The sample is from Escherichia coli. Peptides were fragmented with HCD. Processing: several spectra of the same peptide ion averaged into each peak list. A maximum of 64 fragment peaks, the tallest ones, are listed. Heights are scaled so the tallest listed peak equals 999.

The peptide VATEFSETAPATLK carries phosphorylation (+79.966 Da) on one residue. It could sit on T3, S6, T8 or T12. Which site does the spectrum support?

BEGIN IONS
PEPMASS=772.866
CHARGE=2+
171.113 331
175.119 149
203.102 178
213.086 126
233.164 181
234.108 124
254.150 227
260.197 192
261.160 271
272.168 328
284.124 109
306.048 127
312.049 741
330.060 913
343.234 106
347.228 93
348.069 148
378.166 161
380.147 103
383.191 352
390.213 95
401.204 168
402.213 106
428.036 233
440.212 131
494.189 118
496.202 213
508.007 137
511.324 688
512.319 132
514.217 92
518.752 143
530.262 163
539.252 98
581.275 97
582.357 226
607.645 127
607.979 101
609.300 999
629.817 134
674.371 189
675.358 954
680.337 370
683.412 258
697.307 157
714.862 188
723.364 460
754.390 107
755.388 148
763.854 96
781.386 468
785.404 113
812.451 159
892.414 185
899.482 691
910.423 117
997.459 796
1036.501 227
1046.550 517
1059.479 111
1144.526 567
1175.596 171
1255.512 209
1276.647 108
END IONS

Looking at y5 at 609.300 and y6 at 680.337, the match is with T12, not with T8. For y5 at 609.300, y6 at 680.337 and y7 at 781.386, T12 gives a match and placement on S6 gives none. T12, not T3, is consistent with y5 at 609.300, y9 at 997.459 and y10 at 1144.526. The site turns out to be T12: VATEFSETAPAT(+79.97)LK.

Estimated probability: 99%
Annotation: 171.113 [b2] | 254.150 [b3-H2O] | 260.197 [y2] | 343.234 [y3-H3PO4] | 378.166 [TEF internal] | 383.191 [b4-H2O] | 401.204 [b4] | 511.324 [y5-H3PO4] | 512.319 [y5-H3PO4 isotope] | 530.262 [b5-H2O] | 582.357 [y6-H3PO4] | 609.300 [y5] | 680.337 [y6] | 683.412 [y7-H3PO4] | 763.854 [p-H2O++] | 781.386 [y7] | 812.451 [y8-H3PO4] | 892.414 [y8-H2O] | 899.482 [y9-H3PO4] | 910.423 [y8] | 997.459 [y9] | 1046.550 [y10-H3PO4] | 1144.526 [y10] | 1175.596 [y11-H3PO4] | 1276.647 [y12-H3PO4]